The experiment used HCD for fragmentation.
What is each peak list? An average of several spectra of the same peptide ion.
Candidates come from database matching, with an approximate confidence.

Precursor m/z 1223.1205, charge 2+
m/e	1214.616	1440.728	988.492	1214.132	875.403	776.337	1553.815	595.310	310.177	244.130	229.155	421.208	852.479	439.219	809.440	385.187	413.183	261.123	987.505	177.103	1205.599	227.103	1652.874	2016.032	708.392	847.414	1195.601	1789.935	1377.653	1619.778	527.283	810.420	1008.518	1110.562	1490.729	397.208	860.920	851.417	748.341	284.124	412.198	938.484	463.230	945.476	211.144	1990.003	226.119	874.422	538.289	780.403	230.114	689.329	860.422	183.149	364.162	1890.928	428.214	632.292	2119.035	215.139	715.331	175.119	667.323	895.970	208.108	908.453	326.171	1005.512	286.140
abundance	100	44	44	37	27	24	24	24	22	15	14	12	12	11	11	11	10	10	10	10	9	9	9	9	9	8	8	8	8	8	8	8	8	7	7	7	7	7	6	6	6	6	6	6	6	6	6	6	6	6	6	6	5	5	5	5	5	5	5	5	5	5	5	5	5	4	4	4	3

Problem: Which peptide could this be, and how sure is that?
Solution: QPGFPEHVLPEYLETLGVEYK
Est. probability: 0.99

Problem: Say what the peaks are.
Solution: 183.149 is int LP-CO | 208.108 is b2-H2O | 211.144 is int LP | 215.139 is int TL | 226.119 is b2 | 227.103 is int PE | 286.140 is int GVE | 310.177 is y2 | 364.162 is int PEH | 412.198 is b4-H2O | 413.183 is b4-NH3 | 421.208 is y3-H2O | 439.219 is y3 | 463.230 is int PEHV | 538.289 is y4 | 595.310 is y5 | 632.292 is int PEYLE | 689.329 is b12-NH3++ | 708.392 is y6 | 776.337 is b7-NH3 | 809.440 is y7 | 860.422 is b15-H2O++ | 860.920 is b15-NH3++ | 874.422 is b8-H2O | 875.403 is b8-NH3 | 938.484 is y8 | 945.476 is b17-H2O++ | 987.505 is b9-H2O | 988.492 is b9-NH3 | 1005.512 is b9 | 1008.518 is y17++ | 1110.562 is y19++ | 1214.616 is y10 | 1377.653 is b12-NH3 | 1440.728 is y12 | 1490.729 is b13-NH3 | 1553.815 is y13 | 1619.778 is b14-NH3 | 1652.874 is y14 | 1789.935 is y15 | 1890.928 is b17-NH3 | 1990.003 is b18-NH3 | 2016.032 is y17 | 2119.035 is b19-NH3